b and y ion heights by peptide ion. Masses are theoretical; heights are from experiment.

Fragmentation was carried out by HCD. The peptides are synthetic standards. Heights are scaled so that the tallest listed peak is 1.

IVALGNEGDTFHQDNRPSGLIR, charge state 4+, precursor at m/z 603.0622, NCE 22
mass 733.030; rel_int 1.00; assignment y20(3+)
mass 671.656; rel_int 0.40; assignment y18(3+)
mass 213.160; rel_int 0.31; assignment b2
mass 709.351; rel_int 0.20; assignment y19(3+)
mass 284.197; rel_int 0.13; assignment b3
mass 766.052; rel_int 0.08; assignment y21(3+)
mass 456.772; rel_int 0.05; assignment y8(2+)
mass 652.649; rel_int 0.05; assignment y17(3+)
mass 397.281; rel_int 0.04; assignment b4
mass 571.620; rel_int 0.02; assignment y15(3+)
mass 856.927; rel_int 0.02; assignment y15(2+)
mass 1006.980; rel_int 0.01; assignment y18(2+)
mass 614.634; rel_int 0.01; assignment y16(3+)
mass 514.271; rel_int 0.01; assignment y13(3+)
mass 646.845; rel_int 0.01; assignment y11(2+)
mass 921.448; rel_int 0.01; assignment y16(2+)
mass 578.315; rel_int 0.01; assignment y10(2+)
mass 770.903; rel_int 0.01; assignment y13(2+)
mass 454.302; rel_int 0.01; assignment b5
mass 720.379; rel_int 0.01; assignment y12(2+)
mass 749.352; rel_int 0.01; assignment b14(2+)
mass 552.613; rel_int 0.01; assignment y14(3+)
mass 175.119; rel_int 0.01; assignment y1
mass 431.565; rel_int 0.01; assignment y11(3+)
mass 642.393; rel_int 0.01; assignment y6
mass 978.470; rel_int 0.01; assignment y17(2+)

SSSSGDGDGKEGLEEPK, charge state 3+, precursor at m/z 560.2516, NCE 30
mass 752.842; rel_int 1.00; assignment y15(2+)
mass 709.326; rel_int 0.51; assignment y14(2+)
mass 665.810; rel_int 0.42; assignment y13(2+)
mass 244.166; rel_int 0.38; assignment y2
mass 175.071; rel_int 0.36; assignment b2
mass 579.786; rel_int 0.22; assignment y11(2+)
mass 493.761; rel_int 0.15; assignment y9(2+)
mass 796.358; rel_int 0.13; assignment y16(2+)
mass 637.299; rel_int 0.12; assignment y12(2+)
mass 672.356; rel_int 0.09; assignment y6
mass 801.399; rel_int 0.09; assignment y7
mass 502.251; rel_int 0.05; assignment y4
mass 147.113; rel_int 0.04; assignment y1
mass 373.208; rel_int 0.04; assignment y3
mass 986.515; rel_int 0.03; assignment y9
mass 1158.564; rel_int 0.02; assignment y11
mass 262.103; rel_int 0.01; assignment b3
mass 615.335; rel_int 0.01; assignment y5

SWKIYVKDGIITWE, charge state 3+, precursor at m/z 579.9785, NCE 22
mass 702.898; rel_int 1.00; assignment b12(2+)
mass 148.060; rel_int 0.79; assignment y1
mass 334.140; rel_int 0.58; assignment y2
mass 795.938; rel_int 0.43; assignment b13(2+)
mass 652.374; rel_int 0.41; assignment b11(2+)
mass 777.429; rel_int 0.33; assignment b6
mass 435.187; rel_int 0.17; assignment y3
mass 595.832; rel_int 0.12; assignment b10(2+)
mass 274.119; rel_int 0.11; assignment b2
mass 678.361; rel_int 0.11; assignment b5
mass 515.298; rel_int 0.10; assignment b4
mass 548.271; rel_int 0.04; assignment y4
mass 402.214; rel_int 0.04; assignment b3